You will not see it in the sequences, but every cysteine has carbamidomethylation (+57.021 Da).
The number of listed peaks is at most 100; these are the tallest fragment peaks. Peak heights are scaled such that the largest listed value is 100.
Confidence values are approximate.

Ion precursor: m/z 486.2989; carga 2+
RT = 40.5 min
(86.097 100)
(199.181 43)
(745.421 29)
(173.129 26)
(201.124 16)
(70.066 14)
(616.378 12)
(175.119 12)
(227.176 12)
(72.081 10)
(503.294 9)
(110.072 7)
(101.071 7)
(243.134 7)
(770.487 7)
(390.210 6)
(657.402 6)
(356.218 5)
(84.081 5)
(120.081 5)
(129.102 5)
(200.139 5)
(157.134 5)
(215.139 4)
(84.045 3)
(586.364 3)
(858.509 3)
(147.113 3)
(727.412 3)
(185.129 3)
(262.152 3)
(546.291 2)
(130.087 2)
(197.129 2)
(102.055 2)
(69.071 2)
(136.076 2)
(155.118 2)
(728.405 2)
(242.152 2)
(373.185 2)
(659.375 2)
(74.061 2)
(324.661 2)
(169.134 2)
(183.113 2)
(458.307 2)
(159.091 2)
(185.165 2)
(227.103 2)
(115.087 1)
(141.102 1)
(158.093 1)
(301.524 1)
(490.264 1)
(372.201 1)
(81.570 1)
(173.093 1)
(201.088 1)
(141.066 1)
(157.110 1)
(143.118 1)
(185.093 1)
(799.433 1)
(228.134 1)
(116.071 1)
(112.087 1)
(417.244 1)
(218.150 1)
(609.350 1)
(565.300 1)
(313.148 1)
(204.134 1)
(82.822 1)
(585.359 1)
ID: IIELIQSR
How sure: 99%
Precursor error: +2.2 ppm; Intensity explained: 61%; Bonds covered: 7 of 7; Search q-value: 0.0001; Order not fixed by the main ion series: none
Identified fragments: [(175.119, "y1"), (262.152, "y2"), (390.210, "y3"), (503.294, "y4"), (616.378, "y5"), (745.421, "y6"), (858.509, "y7"), (227.176, "b2"), (356.218, "b3"), (157.110, "y1-H2O"), (158.093, "y1-NH3"), (372.201, "y3-H2O"), (373.185, "y3-NH3"), (727.412, "y6-H2O"), (199.181, "a2"), (215.139, "internal-IE-CO"), (242.152, "internal-IQ"), (243.134, "internal-IE"), (84.045, "immonium E-H2O"), (86.097, "immonium L/I"), (101.071, "immonium Q"), (102.055, "immonium E"), (112.087, "immonium R-NH3")]

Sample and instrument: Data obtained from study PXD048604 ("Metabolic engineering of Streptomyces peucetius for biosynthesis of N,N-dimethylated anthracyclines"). This one is from Streptomyces peucetius subsp. caesius. The protease here was trypsin. Acquisition: HCD on Q Exactive HF.